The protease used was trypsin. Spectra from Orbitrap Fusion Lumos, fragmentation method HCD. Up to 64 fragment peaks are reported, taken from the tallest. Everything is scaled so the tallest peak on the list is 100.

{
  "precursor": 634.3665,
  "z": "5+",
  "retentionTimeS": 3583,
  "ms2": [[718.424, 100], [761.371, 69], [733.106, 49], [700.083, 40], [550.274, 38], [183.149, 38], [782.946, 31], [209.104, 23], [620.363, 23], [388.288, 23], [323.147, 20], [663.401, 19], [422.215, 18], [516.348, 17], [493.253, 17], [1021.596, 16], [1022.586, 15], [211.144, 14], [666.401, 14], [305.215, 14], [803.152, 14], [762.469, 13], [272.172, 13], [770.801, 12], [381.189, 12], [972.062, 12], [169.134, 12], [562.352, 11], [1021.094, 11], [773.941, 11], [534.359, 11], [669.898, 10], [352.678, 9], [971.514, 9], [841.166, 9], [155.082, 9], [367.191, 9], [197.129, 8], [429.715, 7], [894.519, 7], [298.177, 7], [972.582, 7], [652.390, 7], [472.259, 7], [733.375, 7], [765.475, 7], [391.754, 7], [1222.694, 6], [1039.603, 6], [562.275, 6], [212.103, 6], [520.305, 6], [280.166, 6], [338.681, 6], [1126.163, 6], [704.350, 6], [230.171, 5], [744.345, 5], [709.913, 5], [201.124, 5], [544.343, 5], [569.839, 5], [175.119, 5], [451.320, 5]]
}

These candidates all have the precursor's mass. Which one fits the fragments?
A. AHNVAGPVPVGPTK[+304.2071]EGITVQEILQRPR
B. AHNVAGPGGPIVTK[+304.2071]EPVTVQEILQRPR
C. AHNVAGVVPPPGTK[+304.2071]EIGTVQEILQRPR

Select B (AHNVAGPGGPIVTK[+304.2071]EPVTVQEILQRPR).

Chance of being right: 99%
Interpreted peaks: 175.119 -> y1, 272.172 -> y2, 391.754 -> y6++, 1039.603 -> y8, 520.305 -> y8++, 569.839 -> y9++, 620.363 -> y10++, 669.898 -> y11++, 718.424 -> y12++, 782.946 -> y13++, 666.401 -> y14+++, 700.083 -> y15+++, 733.106 -> y16+++, 770.801 -> y17+++, 803.152 -> y18+++, 841.166 -> y20+++, 209.104 -> b2, 323.147 -> b3, 422.215 -> b4, 493.253 -> b5, 550.274 -> b6, 704.350 -> b8, 352.678 -> b8++, 761.371 -> b9, 381.189 -> b9++, 429.715 -> b10++, 971.514 -> b11, 652.390 -> y5-NH3, 765.475 -> y6-NH3, 894.519 -> y7-NH3, 1021.596 -> y8-H2O, 1222.694 -> y10-NH3, 709.913 -> y12-NH3++, 773.941 -> y13-H2O++, 744.345 -> b9-NH3, 733.375 -> a9, 155.082 -> internal GP, 169.134 -> internal PV-CO, 183.149 -> internal PI-CO, 197.129 -> internal PV, 201.124 -> internal VT, 211.144 -> internal PI, 212.103 -> internal GPG, 280.166 -> internal PVT-H2O, 298.177 -> internal PVT, 516.348 -> internal TK[+304.2071]-H2O, 534.359 -> internal TK[+304.2071], 544.343 -> internal K[+304.2071]E-H2O, 562.352 -> internal K[+304.2071]E, 663.401 -> internal TK[+304.2071]E, 762.469 -> internal VTK[+304.2071]E, 305.215 -> intact tag